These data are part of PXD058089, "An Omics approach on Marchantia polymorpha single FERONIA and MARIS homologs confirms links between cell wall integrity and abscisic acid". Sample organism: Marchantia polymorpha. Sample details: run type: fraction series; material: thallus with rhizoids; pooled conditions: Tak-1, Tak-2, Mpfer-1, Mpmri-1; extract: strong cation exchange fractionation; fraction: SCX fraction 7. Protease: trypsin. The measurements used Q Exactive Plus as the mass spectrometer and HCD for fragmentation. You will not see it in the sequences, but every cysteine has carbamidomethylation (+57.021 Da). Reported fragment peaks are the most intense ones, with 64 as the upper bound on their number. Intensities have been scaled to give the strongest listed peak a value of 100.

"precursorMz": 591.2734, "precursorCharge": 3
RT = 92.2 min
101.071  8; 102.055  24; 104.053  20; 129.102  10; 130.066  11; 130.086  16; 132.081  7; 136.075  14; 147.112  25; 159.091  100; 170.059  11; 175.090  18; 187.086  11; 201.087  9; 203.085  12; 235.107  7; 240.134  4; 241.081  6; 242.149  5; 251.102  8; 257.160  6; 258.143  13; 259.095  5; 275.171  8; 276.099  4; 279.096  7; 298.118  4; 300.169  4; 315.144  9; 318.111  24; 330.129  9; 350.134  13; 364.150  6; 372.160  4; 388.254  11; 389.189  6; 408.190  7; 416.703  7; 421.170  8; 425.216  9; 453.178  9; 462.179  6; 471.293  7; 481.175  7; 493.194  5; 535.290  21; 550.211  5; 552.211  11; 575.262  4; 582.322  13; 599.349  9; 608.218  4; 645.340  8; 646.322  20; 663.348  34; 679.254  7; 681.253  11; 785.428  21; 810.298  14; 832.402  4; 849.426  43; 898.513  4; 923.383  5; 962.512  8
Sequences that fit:
1) MADYAEELWQM(+15.99)LQK | 99%
PTMs: oxidation on M11
Theoretical neutral mass: 1770.7957 Da
Precursor mass error: +1.5 ppm
Share of listed intensity explained: 86%
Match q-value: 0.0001
Protein match: Ferredoxin--NADP reductase, chloroplastic (AXG93_3612s1120, A0A176WBD1)
Location: 310-323
Species: Marchantia polymorpha
Observed mass: 1770.798 Da
What each peak is:
101.071 Imm-Q
102.055 Imm-E
104.053 Imm-M
129.102 y(1)-H2O
130.086 y(1)-NH3
136.075 Imm-Y
147.112 y(1)
159.091 Imm-W
175.090 a(2)
201.087 int(AE)
203.085 b(2)
235.107 int(YA)
242.149 int(LQ)
251.102 int(DY-CO)
257.160 y(2)-H2O
258.143 y(2)-NH3
275.171 y(2)
276.099 int(QM(+15.99))
279.096 int(DY)
300.169 int(LW)
315.144 int(WQ)
318.111 b(3)
330.129 int(AEE)
350.134 int(ADY)
364.150 int(YAE)
388.254 y(3)
416.703 y(6)-NH3++
421.170 int(ADYA)
425.216 y(6)++
453.178 a(4)
462.179 int(WQM(+15.99))
471.293 y(4)-CH4SO
481.175 b(4)
493.194 int(YAEE)
535.290 y(4)
552.211 b(5)
575.262 int(LWQM(+15.99))
599.349 y(5)-CH4SO
646.322 y(10)++
663.348 y(5)
681.253 b(6)
785.428 y(6)-CH4SO
810.298 b(7)
832.402 y(6)-NH3
849.426 y(6)
898.513 y(7)-CH4SO
923.383 b(8)
962.512 y(7)